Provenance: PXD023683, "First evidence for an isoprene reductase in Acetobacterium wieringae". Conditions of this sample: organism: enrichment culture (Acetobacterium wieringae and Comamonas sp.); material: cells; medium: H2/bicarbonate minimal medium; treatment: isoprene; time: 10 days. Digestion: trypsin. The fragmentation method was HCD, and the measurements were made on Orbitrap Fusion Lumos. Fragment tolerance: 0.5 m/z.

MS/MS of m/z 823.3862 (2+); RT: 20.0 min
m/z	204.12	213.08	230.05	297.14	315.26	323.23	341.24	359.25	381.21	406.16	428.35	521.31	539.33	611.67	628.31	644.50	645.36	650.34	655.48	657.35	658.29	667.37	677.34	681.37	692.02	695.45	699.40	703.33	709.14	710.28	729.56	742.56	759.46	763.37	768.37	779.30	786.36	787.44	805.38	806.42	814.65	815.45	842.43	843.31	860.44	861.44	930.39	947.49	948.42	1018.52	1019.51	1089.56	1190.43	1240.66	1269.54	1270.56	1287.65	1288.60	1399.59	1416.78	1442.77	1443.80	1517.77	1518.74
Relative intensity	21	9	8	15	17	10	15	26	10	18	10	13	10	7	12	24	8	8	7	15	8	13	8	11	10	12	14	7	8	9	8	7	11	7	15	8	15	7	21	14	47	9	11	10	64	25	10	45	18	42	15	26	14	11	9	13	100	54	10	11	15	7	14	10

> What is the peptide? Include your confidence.
KTEPTAASPNQDSDGK
Est. probability: 99%

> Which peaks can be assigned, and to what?
y2 204.12
y4 406.16
y5 521.31
y7 763.37
y8 860.44
y9 947.49
y10 1018.52
y11 1089.56
y13 1287.65
y13^2 644.50
y14 1416.78
y14^2 709.14
y15 1517.77
y15^2 759.46
b3 359.25
b6 628.31
b7 699.40
b8 786.36
b12 1240.66
b14 1442.77
y8-18 842.43
y9-17 930.39
b3-18 341.24
b5-18 539.33
b7-18 681.37
b8-18 768.37
b13-18^2 655.48
a4 428.35
p-18^2 814.65
b8 iso1 787.44
y8 iso1 861.44
y9 iso1 948.42
y10 iso1 1019.51
y13 iso1 1288.60
b14 iso1 1443.80
y15 iso1 1518.74

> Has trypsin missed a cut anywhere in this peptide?
n = 1; after K1.

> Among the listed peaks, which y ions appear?
y2, y4, y5, y7, y8, y9, y10, y11, y13, y14 and y15.

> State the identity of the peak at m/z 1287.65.
m/z 1287.65 is identified as y13, representing the last 13 residues (PTAASPNQDSDGK), charge 1+.